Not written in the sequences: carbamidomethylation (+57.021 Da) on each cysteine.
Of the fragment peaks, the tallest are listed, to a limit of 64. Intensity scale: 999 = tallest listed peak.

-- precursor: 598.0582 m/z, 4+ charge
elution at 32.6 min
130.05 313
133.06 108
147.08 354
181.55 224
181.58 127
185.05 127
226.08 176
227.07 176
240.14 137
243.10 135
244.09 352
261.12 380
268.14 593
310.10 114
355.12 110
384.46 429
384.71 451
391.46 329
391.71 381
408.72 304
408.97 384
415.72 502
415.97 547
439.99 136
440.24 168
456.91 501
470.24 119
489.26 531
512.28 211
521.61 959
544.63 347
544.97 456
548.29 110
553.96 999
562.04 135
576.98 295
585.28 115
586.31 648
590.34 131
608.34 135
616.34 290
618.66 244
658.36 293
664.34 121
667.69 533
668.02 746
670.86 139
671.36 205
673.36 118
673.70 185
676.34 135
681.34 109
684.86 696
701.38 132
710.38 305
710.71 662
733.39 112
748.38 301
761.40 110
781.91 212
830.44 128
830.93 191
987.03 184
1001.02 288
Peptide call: (pyro)-QRPPKPGGHHRHPPPPPFQNQ
Chance of being right: 99%
Elemental formula: C108H157N37O26
Monoisotopic mass: 2388.2100 Da
Explained intensity: 57%
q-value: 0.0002
From protein: Proline-rich protein 4 (PRR4, Q16378)
Position in protein: 71-91
Measured neutral mass: 2388.204 Da
Identified fragments:
* 147.08 = y(1) +Q
* 261.12 = y(2) +N
* 268.14 = b(2) +(pyro)-QR
* 590.34 = b(5) +PPK
* 616.34 = b(11) 2+
* 684.86 = b(12) 2+ +H
* 456.91 = b(12) 3+
* 733.39 = b(13) 2+ +P
* 489.26 = b(13) 3+
* 781.91 = b(14) 2+ +P
* 521.61 = b(14) 3+
* 830.44 = b(15) 2+ +P
* 553.96 = b(15) 3+
* 586.31 = b(16) 3+ +P
* 618.66 = b(17) 3+ +P
* 1001.02 = b(18) 2+ +F
* 667.69 = b(18) 3+
* 710.38 = b(19) 3+ +Q
* 748.38 = b(20) 3+ +N
* 130.05 = y(1)-NH3
* 244.09 = y(2)-NH3
* 676.34 = b(12)-NH3 2+
* 240.14 = a(2)
* 470.24 = internal-PPFQ
* 681.34 = internal-PPPFQN
* 668.02 = b(18) 3+ iso1
* 710.71 = b(19) 3+ iso1
* 830.93 = b(15) 2+ iso1

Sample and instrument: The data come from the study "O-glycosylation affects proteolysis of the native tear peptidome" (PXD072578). Taxonomy: Homo sapiens. Conditions of this sample: material: tear fluid; extract: endogenous peptides (10 kDa filtrate). Which protease was used? None; the peptides were measured undigested. The instrument in this experiment was Orbitrap Eclipse; ions were fragmented by HCD.